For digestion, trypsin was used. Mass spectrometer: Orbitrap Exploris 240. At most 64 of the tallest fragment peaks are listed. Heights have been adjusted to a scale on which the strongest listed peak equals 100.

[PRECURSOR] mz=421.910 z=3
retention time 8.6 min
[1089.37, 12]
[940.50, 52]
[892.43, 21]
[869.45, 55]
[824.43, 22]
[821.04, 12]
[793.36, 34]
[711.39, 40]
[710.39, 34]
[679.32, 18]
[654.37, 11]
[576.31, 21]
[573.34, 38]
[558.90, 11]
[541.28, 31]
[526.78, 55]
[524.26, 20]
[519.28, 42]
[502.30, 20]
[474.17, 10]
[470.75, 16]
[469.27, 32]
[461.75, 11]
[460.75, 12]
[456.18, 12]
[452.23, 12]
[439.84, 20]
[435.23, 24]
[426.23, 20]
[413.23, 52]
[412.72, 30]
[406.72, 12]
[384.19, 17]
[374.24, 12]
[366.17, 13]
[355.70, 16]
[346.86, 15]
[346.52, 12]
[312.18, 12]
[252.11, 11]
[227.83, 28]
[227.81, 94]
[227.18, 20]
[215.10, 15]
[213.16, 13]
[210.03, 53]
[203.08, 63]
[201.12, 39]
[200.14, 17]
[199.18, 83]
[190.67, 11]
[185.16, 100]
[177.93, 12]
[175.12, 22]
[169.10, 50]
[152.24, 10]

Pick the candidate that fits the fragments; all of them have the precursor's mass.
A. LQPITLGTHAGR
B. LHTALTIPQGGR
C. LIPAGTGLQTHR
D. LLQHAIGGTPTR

Best fit: C
Number of matched b and y ions: 4 for A, 1 for B, 13 for C and 3 for D.

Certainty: 99%
Peak labels: 199.18 -> a2; 869.45 -> y8; 940.50 -> y9; 413.23 -> y3; 519.28 -> y10^2+; 711.39 -> y6; 541.28 -> y4; 435.23 -> y8^2+; 175.12 -> y1; 426.23 -> y8-H2O^2+; 524.26 -> y4-NH3; 227.18 -> b2; 384.19 -> int(PAGTG); 470.75 -> y9^2+; 346.86 -> y10^3+ 13C; 346.52 -> y10^3+; 312.18 -> y2; 406.72 -> y7^2+; 654.37 -> y5; 461.75 -> y9-H2O^2+